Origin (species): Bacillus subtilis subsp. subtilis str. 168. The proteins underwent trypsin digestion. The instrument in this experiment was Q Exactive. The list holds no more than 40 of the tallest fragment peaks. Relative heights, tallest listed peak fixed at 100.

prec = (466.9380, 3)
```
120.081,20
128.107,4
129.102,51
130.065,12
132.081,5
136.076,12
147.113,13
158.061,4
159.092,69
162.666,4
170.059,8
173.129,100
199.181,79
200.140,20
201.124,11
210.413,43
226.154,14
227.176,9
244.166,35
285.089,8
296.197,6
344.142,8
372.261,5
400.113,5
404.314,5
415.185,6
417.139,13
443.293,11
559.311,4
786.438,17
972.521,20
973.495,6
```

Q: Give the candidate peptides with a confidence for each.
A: ILSIWDDIAKPK (99%)

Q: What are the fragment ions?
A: 173.129: int. LS-28, 199.181: a_2, 159.092: W immonium, 129.102: y_1-18, 244.166: y_2, 972.521: y_8, 200.140: int. AK, 786.438: y_7, 226.154: y_2-18, 147.113: y_1, 417.139: int. WDD, 201.124: int. LS, 443.293: y_4, 227.176: b_2, 415.185: int. DDIA, 296.197: b_3-18, 372.261: y_3

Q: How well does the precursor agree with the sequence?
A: +0.2 ppm, based on a calculated m/z of 466.9379.

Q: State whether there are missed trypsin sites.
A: Zero.

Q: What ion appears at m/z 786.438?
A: The signal at m/z 786.438 corresponds to y_7, namely the last 7 residues (DDIAKPK), charge 1+.

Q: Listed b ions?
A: b2.